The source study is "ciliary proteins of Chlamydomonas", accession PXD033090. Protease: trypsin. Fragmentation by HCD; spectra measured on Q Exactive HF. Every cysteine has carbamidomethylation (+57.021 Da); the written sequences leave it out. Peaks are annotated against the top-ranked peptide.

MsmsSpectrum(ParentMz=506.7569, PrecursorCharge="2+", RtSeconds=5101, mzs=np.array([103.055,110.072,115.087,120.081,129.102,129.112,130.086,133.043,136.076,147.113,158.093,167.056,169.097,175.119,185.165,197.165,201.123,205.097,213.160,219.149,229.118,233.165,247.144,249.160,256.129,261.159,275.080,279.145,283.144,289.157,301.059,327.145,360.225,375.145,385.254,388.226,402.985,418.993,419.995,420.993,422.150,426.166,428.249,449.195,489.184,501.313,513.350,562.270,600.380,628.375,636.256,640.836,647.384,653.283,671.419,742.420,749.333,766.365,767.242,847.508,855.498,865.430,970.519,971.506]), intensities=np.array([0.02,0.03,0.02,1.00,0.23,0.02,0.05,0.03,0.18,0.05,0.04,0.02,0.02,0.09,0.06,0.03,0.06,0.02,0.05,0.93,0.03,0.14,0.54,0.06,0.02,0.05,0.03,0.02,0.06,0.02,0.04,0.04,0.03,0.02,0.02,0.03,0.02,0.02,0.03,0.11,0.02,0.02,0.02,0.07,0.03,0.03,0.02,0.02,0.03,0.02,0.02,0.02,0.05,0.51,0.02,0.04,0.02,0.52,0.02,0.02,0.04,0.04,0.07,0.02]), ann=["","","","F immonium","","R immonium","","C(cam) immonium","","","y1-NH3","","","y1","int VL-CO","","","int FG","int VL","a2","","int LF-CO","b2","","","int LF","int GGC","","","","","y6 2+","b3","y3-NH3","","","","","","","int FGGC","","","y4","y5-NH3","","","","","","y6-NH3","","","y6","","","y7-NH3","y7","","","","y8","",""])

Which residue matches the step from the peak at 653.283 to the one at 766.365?
Observed difference: 113.082. Matching residue: leucine or isoleucine (L/I). Residue mass: 113.084.

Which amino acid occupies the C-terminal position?
Residue: arginine (R).

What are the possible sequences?
FVLFGGCGR
Match probability: 99%

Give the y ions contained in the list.
y1, y4, y6, y7 and y8.

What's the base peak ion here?
m/z: 120.081 | Ion: F immonium | Description: the immonium ion of phenylalanine

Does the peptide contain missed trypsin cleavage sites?
The peptide contains none.

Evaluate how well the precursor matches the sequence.
Theory gives m/z 506.7553; the error is then +3.2 ppm.